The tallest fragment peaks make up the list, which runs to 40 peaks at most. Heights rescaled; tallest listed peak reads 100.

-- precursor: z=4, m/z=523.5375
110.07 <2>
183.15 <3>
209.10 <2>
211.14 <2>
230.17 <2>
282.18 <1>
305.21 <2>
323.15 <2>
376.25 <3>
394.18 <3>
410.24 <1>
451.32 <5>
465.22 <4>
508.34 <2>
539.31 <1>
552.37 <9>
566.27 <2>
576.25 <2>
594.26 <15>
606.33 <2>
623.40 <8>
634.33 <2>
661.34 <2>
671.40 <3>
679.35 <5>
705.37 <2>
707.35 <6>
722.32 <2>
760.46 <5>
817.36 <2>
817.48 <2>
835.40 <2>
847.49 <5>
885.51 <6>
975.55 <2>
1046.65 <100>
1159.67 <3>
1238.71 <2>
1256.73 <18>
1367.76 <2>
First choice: GQHAAEIQPLAQSHATK[TMTpro]
Certainty: 99%
Lower-ranked matches: none
Precursor error: +0.7 ppm
Intensity explained: 45%
Backbone bonds with an ion: 13 of 16
Taxon: Mus musculus
Observed mass: 2090.121 Da
Peak assignments: y1 +K[TMTpro] (451.32) | y2 +T (552.37) | y3 +A (623.40) | y4 +H (760.46) | y5 +S (847.49) | y6 +Q (975.55) | y8 +LA (1159.67) | y9 +P (1256.73) | b3 +GQH (323.15) | b4 +A (394.18) | b5 +A (465.22) | b6 +E (594.26) | b7 +I (707.35) | b8 +Q (835.40) | y9-H2O (1238.71) | y10-NH3 (1367.76) | b6-H2O (576.25) | a6 (566.27) | a7 (679.35) | PLA internal (282.18) | QPLA internal (410.24) | PLAQSH internal (634.33) | immonium H (110.07) | intact tag (305.21)

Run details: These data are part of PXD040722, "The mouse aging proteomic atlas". The sample is from Mus musculus. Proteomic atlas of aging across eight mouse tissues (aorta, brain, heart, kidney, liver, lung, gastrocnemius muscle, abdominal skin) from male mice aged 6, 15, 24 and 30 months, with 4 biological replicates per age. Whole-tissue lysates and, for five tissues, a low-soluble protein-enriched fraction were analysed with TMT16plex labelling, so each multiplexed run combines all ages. Recorded for this sample: strain: C57BL/6J; genotype: wild type; mixed in run: ages 6, 15, 24 and 30 months. Digest: trypsin. The instrument in this experiment was Orbitrap Fusion Lumos.